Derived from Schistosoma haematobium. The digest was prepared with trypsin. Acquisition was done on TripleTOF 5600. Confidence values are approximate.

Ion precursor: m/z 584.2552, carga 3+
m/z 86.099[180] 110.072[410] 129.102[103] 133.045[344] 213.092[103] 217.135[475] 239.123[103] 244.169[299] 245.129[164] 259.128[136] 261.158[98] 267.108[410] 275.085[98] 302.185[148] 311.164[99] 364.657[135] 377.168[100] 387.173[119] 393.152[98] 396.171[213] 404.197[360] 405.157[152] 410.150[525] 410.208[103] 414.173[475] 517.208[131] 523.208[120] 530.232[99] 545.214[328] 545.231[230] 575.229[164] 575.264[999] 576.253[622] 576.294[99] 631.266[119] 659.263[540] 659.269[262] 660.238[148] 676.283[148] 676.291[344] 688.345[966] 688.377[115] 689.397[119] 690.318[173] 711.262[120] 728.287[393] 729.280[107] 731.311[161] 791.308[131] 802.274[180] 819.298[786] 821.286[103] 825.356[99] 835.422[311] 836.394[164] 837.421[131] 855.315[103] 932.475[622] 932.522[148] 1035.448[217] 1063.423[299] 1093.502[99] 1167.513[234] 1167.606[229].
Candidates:
* HEFMNC(cam)PFLGNC(cam)PK [very high]
Bonds covered: 10 of 13
Neutral mass: 1749.744 Da
Order taken from the database: H1-E2, G10-N11, P13-K14
Fragment matches:
m/z 86.099[180](L/I immonium) 110.072[410](H immonium) 129.102[103](y1-H2O) 133.045[344](C(cam) immonium) 213.092[103](?) 217.135[475](internal PF-CO) 239.123[103](a2) 244.169[299](y2) 245.129[164](internal PF) 259.128[136](?) 261.158[98](internal FL) 267.108[410](b2) 275.085[98](internal NC(cam)) 302.185[148](?) 311.164[99](?) 364.657[135](?) 377.168[100](?) 387.173[119](y3-NH3) 393.152[98](?) 396.171[213](b3-H2O) 404.197[360](y3) 405.157[152](internal C(cam)PF) 410.150[525](b6++) 410.208[103](?) 414.173[475](b3) 517.208[131](?) 523.208[120](b8-H2O++) 530.232[99](?) 545.214[328](b4) 545.231[230](?) 575.229[164](?) 575.264[999](y5) 576.253[622](?) 576.294[99](?) 631.266[119](a5) 659.263[540](b5) 659.269[262](?) 660.238[148](?) 676.283[148](?) 676.291[344](?) 688.345[966](y6) 688.377[115](?) 689.397[119](?) 690.318[173](?) 711.262[120](?) 728.287[393](?) 729.280[107](?) 731.311[161](?) 791.308[131](a6) 802.274[180](b6-NH3) 819.298[786](b6) 821.286[103](?) 825.356[99](?) 835.422[311](y7) 836.394[164](?) 837.421[131](?) 855.315[103](?) 932.475[622](y8) 932.522[148](?) 1035.448[217](?) 1063.423[299](b8) 1093.502[99](?) 1167.513[234](?) 1167.606[229](?).